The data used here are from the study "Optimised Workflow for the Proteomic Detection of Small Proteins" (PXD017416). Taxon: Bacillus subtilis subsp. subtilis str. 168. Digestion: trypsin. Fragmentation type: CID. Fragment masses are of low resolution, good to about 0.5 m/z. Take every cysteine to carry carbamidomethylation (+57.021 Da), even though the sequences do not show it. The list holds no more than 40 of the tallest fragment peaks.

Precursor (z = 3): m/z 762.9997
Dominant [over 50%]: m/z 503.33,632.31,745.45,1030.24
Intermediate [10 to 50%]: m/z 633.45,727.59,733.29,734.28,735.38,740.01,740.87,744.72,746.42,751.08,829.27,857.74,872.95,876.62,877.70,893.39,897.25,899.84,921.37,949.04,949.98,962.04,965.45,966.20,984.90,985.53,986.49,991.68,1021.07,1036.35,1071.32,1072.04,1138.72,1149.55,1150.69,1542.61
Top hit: DLEMDEMGDIFDMLEENLK - secure, 99%
Mods: none; Monoisotopic mass: 2285.9742 Da; Error: +1.3 ppm; Matched intensity: 63%; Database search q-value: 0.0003; From protein: Surfactin synthase subunit 2 (srfAB, Q04747); Peptide ends: one end was not made by the enzyme; Residues whose order the peaks leave open: D1-L2, D5-E6, M7-G8, E16-L18
Explained peaks: y4 = 503.33, y5 = 632.31, y6 = 745.45, y7 = 876.62, y8 = 991.68, y9 = 1138.72, y15²⁺ = 899.84, y16²⁺ = 965.45, y17²⁺ = 1030.24, b6 = 733.29, b8 = 921.37, b9 = 1036.35, b10 = 1149.55, b13 = 1542.61, b18²⁺ = 1071.32, y6-H2O = 727.59, y17-H2O²⁺ = 1021.07, y5+i = 633.45, b6+i = 734.28, y6+i = 746.42, b10+i = 1150.69